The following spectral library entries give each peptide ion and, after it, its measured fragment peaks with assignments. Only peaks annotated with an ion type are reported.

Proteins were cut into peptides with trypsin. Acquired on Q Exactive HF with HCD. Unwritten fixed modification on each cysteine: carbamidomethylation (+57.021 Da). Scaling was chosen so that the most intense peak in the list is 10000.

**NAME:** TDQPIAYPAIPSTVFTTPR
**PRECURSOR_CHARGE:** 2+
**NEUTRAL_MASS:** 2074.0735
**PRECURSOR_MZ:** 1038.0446
101.072;583 Q immonium
183.149;941 PI-CO internal
211.145;565 PI internal
217.083;422 b2
244.093;258 DQ internal
272.172;323 y2
282.181;1711 PIA internal
339.200;253 QPI internal
345.141;1354 b3
424.180;111 b4-H2O
442.195;656 b4
445.246;1187 PIAY internal
454.231;108 DQPI internal
527.283;396 a5
537.268;131 b5-H2O
555.281;663 b5
598.317;139 a6
608.301;503 b6-H2O
613.334;111 PIAYPA internal
621.338;250 y5
626.315;1510 b6
761.383;334 a7
771.369;927 b7-H2O
789.378;1570 b7
865.976;260 y16(2+)
921.502;144 y17-NH3(2+)
1005.536;3958 y9
1070.550;365 b10
1118.620;274 y10
1189.653;335 y11
1286.712;10000 y12
1449.775;2496 y13
1520.812;1497 y14
1730.938;378 y16
Posterior probability: 99%